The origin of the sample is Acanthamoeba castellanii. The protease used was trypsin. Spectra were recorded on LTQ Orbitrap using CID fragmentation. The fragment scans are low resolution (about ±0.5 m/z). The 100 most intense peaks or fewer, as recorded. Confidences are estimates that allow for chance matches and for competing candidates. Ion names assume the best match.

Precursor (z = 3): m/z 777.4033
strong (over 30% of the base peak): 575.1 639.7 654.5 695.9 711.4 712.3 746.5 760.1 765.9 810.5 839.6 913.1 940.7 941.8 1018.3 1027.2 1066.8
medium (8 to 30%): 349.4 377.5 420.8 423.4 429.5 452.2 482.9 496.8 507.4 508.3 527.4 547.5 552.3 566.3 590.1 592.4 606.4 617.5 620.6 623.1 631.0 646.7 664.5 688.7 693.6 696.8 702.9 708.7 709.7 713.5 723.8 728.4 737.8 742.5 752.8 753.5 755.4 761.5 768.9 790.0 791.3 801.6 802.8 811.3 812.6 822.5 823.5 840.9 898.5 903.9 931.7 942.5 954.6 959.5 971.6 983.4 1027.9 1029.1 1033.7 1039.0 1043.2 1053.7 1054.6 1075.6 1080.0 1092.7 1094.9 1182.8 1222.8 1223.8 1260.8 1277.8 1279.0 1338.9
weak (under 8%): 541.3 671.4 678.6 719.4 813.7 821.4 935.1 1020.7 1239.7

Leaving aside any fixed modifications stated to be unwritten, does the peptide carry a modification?
No, there is none to report.

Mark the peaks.
y3 +AMK = 349.4 | y5 +GT = 507.4 | y6 +F = 654.5 | y7 +G = 711.4 | y8 +Q = 839.6 | y9 +T = 940.7 | y10 +I = 1053.7 | y11 +E = 1182.8 | y12 +G = 1239.7 | y12²⁺ = 620.6 | y15²⁺ +PNA = 761.5 | y16²⁺ +G = 790.0 | y21²⁺ = 1066.8 | b10 = 1020.7 | b12²⁺ +AG = 575.1 | b13 +E = 1277.8 | b13²⁺ = 639.7 | b14²⁺ +I = 695.9 | b15²⁺ +T = 746.5 | b16²⁺ +Q = 810.5 | b21²⁺ = 1027.2 | b22²⁺ +M = 1092.7 | y8-H2O = 821.4 | b21-H2O²⁺ = 1018.3 | y5 M+1 = 508.3 | y7 M+1 = 712.3 | y9 M+1 = 941.8

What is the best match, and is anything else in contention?
VVGFHVLGPNAGEITQGFGTAMK (99%)

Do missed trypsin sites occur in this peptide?
None were missed.

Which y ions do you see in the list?
y3, y5, y6, y7, y8, y9, y10, y11, y12, y15, y16 and y21.

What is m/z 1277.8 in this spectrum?
Peak at m/z 1277.8, assigned b13: the first 13 residues (VVGFHVLGPNAGE), charge 1+.